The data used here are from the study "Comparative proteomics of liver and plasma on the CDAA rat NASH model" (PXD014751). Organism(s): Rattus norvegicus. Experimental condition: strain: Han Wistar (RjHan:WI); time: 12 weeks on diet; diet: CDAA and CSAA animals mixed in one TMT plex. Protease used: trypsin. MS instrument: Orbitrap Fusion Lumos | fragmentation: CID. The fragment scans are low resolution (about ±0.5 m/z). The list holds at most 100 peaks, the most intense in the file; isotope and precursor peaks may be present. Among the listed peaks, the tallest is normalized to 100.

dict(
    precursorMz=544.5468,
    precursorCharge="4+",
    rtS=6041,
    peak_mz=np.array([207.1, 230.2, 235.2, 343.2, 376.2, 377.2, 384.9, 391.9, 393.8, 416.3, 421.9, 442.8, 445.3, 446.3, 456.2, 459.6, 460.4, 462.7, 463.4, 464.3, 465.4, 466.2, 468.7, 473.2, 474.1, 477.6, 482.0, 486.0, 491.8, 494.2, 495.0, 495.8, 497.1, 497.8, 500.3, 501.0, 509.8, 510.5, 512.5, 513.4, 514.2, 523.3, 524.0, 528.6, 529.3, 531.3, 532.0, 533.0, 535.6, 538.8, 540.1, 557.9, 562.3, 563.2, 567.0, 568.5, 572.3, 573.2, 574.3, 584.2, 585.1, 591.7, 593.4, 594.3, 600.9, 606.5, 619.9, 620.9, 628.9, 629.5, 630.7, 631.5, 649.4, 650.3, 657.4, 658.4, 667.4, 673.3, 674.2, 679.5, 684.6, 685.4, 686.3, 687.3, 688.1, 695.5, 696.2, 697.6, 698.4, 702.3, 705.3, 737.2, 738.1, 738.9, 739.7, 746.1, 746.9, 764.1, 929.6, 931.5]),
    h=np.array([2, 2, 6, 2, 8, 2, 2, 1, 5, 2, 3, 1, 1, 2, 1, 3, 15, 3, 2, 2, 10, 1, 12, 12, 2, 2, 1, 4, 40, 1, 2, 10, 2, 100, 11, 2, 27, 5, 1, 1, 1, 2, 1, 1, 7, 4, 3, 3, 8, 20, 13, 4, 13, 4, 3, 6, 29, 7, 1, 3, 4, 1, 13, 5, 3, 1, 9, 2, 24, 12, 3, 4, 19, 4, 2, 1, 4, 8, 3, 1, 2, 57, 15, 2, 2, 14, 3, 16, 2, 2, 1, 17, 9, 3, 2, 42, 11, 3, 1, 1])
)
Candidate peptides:
1. (tmt)-GGEVIPHAAAQEHSWK(tmt) (99%)
Elemental formula: C92[13C]8H153N25[15N]2O27
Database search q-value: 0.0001
Protein match: Bile acid-CoA:amino acid N-acyltransferase (Baat, Q63276)
Position in protein: 387-402
Stretches of unproven order: G1-E3, Q11-E12
Identified fragments:
ion	m/z
y(1)	376.2
y(1) isotope	377.2
b(7)^2	460.4
y(10)^3	465.4
b(3)	473.2
b(3) isotope	474.1
y(11)-H2O^3	491.8
b(8)^2	495.8
y(11)^3	497.8
b(13)^3	509.8
b(9)^2	531.3
b(14)^3	538.8
precursor-H2O^4	540.1
y(2)	562.3
y(2) isotope	563.2
b(10)^2	567.0
b(4)	572.3
b(4) isotope	573.2
y(8)^2	593.4
y(9)-H2O^2	619.9
y(9)^2	628.9
y(3)	649.4
y(3) isotope	650.3
b(5)-H2O	667.4
b(5)	685.4
b(5) isotope	686.3
b(12)^2	695.5
y(10)^2	697.6
y(11)^2	746.1
b(13)^2	764.1